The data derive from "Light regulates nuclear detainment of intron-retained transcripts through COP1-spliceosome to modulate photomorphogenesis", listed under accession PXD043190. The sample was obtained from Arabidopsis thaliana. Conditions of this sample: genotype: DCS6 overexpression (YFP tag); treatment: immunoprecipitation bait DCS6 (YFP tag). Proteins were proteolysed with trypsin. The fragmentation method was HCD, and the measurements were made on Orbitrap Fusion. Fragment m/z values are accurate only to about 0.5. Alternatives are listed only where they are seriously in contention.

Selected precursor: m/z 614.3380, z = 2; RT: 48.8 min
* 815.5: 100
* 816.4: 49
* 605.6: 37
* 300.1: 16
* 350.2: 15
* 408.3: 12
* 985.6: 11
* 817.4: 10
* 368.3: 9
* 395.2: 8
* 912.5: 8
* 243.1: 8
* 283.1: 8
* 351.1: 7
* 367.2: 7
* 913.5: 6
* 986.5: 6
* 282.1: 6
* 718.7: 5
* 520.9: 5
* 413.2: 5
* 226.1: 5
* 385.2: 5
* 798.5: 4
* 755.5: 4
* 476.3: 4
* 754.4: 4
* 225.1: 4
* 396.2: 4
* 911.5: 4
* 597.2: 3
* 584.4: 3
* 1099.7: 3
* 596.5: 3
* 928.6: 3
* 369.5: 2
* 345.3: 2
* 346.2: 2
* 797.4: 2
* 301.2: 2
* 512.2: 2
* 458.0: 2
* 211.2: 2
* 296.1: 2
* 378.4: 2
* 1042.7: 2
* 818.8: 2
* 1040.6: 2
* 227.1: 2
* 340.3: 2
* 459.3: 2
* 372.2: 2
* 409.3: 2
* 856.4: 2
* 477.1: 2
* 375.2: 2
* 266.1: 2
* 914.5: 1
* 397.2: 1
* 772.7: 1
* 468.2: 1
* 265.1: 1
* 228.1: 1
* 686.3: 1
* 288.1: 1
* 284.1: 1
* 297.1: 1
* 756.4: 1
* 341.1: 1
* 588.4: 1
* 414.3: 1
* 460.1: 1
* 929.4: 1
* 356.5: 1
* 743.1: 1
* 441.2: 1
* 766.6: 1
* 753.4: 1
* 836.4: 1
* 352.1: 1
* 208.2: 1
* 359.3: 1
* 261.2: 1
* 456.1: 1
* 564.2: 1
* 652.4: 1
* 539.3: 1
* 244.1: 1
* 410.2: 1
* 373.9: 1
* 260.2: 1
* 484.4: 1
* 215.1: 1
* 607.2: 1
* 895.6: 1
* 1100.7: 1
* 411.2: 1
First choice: QNGIPIETSLR
How sure: near certain
Modified residues: none | Elemental formula: C52H90N16O18 | Mass error: -0.4 ppm | Bond coverage: 5 of 10 | Termini: one end was not made by the enzyme
Peak annotations:
- y4, 476.3
- y7, 815.5
- y7(2+), 408.3
- y8, 928.6
- y9, 985.6
- y10, 1099.7
- b2, 243.1
- b3, 300.1
- b4, 413.2
- y7-H2O, 797.4
- y7-NH3, 798.5
- y8-NH3, 911.5
- b2-H2O, 225.1
- b2-NH3, 226.1
- b3-H2O, 282.1
- b3-NH3, 283.1
- b4-H2O, 395.2
- a4, 385.2
- a9, 912.5
- precursor-H2O(2+), 605.6
- b4 iso1, 414.3
- y4 iso1, 477.1
- y7 iso1, 816.4
- y8 iso1, 929.4
- y9 iso1, 986.5
- y10 iso1, 1100.7